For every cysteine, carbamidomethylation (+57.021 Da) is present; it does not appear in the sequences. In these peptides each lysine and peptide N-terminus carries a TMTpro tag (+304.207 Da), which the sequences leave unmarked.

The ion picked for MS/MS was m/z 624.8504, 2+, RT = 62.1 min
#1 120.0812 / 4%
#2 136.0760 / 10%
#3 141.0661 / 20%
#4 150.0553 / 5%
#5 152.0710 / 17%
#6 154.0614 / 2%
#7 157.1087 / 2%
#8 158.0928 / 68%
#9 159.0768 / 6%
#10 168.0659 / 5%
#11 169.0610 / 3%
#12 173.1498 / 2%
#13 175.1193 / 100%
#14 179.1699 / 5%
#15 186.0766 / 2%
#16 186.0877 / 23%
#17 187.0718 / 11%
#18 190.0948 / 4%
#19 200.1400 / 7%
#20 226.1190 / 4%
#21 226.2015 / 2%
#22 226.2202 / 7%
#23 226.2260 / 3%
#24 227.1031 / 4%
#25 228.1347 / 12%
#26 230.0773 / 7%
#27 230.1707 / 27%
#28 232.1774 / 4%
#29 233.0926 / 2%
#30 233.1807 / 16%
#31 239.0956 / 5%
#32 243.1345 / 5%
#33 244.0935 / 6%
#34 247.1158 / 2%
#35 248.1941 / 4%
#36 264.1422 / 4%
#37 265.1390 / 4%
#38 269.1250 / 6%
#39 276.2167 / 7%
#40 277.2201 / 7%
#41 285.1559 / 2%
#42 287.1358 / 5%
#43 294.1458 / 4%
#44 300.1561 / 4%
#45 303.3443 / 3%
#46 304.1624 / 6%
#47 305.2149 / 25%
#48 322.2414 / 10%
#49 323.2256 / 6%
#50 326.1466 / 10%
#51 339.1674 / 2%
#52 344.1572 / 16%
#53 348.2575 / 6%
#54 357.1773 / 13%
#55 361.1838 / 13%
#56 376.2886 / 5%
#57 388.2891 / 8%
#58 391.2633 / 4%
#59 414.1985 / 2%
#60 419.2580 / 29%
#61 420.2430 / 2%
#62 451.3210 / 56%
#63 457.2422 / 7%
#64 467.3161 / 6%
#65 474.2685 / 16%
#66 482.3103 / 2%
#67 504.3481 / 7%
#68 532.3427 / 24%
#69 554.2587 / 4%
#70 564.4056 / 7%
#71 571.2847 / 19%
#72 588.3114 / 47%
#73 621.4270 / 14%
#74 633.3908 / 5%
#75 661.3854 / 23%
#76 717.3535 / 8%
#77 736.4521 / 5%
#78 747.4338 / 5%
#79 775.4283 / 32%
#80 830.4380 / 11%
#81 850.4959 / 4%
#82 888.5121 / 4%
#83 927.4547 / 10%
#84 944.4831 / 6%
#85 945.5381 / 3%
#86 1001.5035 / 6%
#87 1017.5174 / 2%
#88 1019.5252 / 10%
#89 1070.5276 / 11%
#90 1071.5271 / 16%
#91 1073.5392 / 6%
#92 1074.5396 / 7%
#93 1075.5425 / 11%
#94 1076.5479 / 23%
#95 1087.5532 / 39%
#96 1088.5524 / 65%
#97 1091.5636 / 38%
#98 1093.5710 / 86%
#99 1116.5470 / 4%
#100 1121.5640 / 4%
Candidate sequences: {"NLENLGER": 0.99}
Modified residues: only the fixed ones
Share of listed intensity explained: 40%
Bond coverage: 7 of 7
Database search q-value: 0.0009
From protein: Small ribosomal subunit protein bS6m (Mrps6, F1M6D0)
Residues: 38-45
Organism: Rattus norvegicus
Observed mass: 1247.686 Da
Order not fixed by the main ion series: none
Explained peaks:
175.12  y1
304.16  y2
361.18  y3
474.27  y4
588.31  y5
717.35  y6
830.44  y7
419.26  b1
532.34  b2
661.39  b3
775.43  b4
888.51  b5
945.54  b6
157.11  y1-H2O
158.09  y1-NH3
287.14  y2-NH3
344.16  y3-NH3
457.24  y4-NH3
571.28  y5-NH3
391.26  a1
504.35  a2
633.39  a3
747.43  a4
285.16  internal NLG
300.16  internal LGE
339.17  internal LEN-H2O
357.18  internal LEN
414.20  internal ENLG
305.21  cleaved tag

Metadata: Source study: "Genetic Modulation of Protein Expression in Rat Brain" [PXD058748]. This one is from Rattus norvegicus. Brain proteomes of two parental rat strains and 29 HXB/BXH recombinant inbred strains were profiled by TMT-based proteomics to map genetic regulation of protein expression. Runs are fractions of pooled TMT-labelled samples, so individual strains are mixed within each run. Experimental condition: material: whole brain. Protease for the digest: trypsin. Measured on Orbitrap Fusion (HCD).